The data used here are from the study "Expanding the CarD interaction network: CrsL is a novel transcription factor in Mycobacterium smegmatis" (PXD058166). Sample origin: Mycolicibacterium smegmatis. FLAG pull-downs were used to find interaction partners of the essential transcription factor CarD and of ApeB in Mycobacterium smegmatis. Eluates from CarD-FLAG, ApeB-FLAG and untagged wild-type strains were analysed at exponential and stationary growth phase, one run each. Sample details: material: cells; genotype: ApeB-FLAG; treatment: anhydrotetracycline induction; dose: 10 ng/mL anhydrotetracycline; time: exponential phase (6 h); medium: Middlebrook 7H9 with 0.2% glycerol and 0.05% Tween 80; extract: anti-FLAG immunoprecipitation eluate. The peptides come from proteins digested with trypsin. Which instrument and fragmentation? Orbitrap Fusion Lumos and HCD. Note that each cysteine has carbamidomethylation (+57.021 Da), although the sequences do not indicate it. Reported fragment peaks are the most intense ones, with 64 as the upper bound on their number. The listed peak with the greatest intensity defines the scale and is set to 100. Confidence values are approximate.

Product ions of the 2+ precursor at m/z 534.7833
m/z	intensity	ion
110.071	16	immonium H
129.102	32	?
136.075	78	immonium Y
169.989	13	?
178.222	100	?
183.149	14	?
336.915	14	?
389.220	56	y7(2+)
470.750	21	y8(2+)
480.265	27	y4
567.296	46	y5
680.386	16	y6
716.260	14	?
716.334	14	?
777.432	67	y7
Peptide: GAYPLSPAHR
Probability correct: 99%
Formula: C48H73N15O13
Calculated mass: 1067.5512 Da
Intensity explained: 62%
Cleavages seen: 5 of 9
Observed mass: 1067.552 Da
Order not fixed by the main ion series: G1-A2, P7-R10